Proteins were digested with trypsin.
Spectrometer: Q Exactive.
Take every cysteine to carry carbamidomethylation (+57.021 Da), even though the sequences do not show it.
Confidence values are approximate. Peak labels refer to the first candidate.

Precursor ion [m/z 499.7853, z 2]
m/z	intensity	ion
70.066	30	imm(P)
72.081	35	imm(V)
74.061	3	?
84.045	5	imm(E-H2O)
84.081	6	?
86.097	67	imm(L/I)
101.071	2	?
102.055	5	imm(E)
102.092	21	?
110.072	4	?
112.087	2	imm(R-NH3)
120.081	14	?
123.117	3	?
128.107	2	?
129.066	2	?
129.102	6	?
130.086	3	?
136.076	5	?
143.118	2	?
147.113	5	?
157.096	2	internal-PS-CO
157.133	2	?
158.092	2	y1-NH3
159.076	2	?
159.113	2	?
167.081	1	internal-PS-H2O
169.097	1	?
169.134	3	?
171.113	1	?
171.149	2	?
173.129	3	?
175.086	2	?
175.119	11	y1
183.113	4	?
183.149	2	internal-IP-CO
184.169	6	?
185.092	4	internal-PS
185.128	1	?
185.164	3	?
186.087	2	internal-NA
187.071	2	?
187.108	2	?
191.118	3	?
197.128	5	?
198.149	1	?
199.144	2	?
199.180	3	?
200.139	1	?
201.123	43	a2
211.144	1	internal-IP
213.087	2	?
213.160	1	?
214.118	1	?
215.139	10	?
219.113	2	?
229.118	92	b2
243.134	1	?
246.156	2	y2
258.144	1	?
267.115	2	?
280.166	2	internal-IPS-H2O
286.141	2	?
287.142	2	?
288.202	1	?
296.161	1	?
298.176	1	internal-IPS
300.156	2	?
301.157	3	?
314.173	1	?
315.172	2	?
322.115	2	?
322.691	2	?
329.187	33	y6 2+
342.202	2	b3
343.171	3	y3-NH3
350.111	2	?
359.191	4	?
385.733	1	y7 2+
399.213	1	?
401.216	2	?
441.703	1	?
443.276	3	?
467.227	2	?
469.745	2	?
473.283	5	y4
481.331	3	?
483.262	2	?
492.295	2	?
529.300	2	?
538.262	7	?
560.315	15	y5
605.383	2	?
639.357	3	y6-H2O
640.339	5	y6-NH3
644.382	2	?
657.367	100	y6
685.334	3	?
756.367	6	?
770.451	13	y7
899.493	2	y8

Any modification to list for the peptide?
No reportable modification.

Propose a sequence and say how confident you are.
VEIPSINAR (very high)
Probable co-eluting peptide: EIAFAYER (2+, m/z 499.75): b2 243.13, b3 314.17, y3 467.23, y4 538.26, y5 685.33, y6 756.37